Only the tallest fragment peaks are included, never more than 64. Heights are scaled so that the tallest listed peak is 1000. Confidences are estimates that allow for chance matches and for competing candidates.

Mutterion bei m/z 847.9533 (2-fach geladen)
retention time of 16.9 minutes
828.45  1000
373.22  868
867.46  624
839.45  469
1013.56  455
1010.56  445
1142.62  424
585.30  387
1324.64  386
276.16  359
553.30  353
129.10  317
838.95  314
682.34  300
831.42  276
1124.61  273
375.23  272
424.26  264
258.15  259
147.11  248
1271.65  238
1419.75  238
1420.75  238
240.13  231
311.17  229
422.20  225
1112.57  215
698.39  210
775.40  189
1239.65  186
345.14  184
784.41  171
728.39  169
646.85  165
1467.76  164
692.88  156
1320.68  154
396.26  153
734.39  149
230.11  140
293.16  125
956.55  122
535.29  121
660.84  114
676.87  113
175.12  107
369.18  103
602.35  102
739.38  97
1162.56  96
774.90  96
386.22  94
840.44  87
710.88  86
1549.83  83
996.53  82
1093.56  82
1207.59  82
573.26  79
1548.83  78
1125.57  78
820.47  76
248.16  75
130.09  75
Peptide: [-17.0265]-QKALEEGKPENIVEK [secure]
Molecular formula: C74H123N19O26 | Calculated mass: 1693.8887 Da | Mass error: +2.0 ppm | Intensity explained: 58% | Bonds covered: 11 of 14 | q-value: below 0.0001 | Protein match: Elongation factor Ts (tsf, Q72DQ6) | Position in protein: 209-223 | Taxon: Nitratidesulfovibrio vulgaris | Order not fixed by the main ion series: Q1-K2, P9-E10, N11-I12
Marked peaks:
y7: 828.45
b8: 867.46
precursor-18^2+ 13C: 839.45
y9: 1013.56
y10: 1142.62
y2: 276.16
b5: 553.30
y1-18: 129.10
precursor-18^2+: 838.95
b6: 682.34
y3: 375.23
b4: 424.26
y2-18: 258.15
y1: 147.11
y11: 1271.65
b13: 1419.75
b13 13C: 1420.75
b2: 240.13
b3: 311.17
y13^2+: 728.39
y12^2+: 692.88
b12: 1320.68
a4: 396.26
b3-18: 293.16
y8: 956.55
b5-18: 535.29
b12^2+: 660.84
y5: 602.35
b14^2+: 774.90
b10: 1093.56
y1-17: 130.09

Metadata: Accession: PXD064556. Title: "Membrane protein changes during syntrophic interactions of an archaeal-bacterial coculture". The study's record names Nitratidesulfovibrio vulgaris str. Hildenborough and Methanococcus maripaludis S2. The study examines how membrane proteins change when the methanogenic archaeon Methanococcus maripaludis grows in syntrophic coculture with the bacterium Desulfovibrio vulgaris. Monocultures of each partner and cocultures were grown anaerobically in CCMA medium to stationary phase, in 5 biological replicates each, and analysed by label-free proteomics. Digested with trypsin. Instrument used: Orbitrap Exploris 480. Fragmentation used: HCD.